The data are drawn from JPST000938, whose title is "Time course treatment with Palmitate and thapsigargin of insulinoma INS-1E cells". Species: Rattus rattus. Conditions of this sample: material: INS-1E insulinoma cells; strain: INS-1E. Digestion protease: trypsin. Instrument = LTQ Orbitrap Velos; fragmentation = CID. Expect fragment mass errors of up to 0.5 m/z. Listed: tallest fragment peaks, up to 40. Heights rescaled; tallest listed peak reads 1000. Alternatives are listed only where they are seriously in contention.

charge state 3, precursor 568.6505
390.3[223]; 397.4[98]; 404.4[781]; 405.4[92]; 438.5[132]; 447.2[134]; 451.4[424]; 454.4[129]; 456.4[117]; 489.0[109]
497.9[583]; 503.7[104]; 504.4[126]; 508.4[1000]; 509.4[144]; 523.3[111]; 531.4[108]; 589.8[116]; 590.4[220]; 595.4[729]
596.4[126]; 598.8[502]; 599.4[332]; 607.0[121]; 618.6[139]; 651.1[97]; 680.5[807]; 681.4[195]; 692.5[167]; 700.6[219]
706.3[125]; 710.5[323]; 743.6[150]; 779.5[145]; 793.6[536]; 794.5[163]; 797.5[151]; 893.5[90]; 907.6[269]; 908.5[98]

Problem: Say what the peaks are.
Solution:
| m/z | ion |
|---|---|
| 451.4 | y1 |
| 508.4 | y2 |
| 595.4 | y3 |
| 710.5 | y4 |
| 797.5 | y5 |
| 456.4 | y6^2 |
| 651.1 | y9^2 |
| 404.4 | b1 |
| 680.5 | b3 |
| 793.6 | b4 |
| 907.6 | b5 |
| 454.4 | b5^2 |
| 497.9 | b6^2 |
| 598.8 | b8^2 |
| 692.5 | y4-H2O |
| 779.5 | y5-H2O |
| 893.5 | y6-H2O |
| 489.0 | b6-H2O^2 |
| 523.3 | a2 |
| 405.4 | b1 13C |
| 509.4 | y2 13C |
| 596.4 | y3 13C |
| 681.4 | b3 13C |
| 794.5 | b4 13C |
| 908.5 | b5 13C |

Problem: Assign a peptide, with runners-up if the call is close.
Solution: [iTRAQ8plex]-VFELNSDSGK[iTRAQ8plex]
Estimated probability: 99%

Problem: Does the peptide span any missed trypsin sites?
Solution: No.

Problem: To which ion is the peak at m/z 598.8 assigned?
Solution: m/z 598.8 is labelled b8^2, which refers to the first 8 residues (VFELNSDS), charge 2+.

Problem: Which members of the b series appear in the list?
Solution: b1, b3, b4, b5, b6 and b8.

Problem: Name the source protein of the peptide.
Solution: BSD domain containing 1 (Bsdc1, A0A8I6AS17, Rattus norvegicus), residues 371 to 380.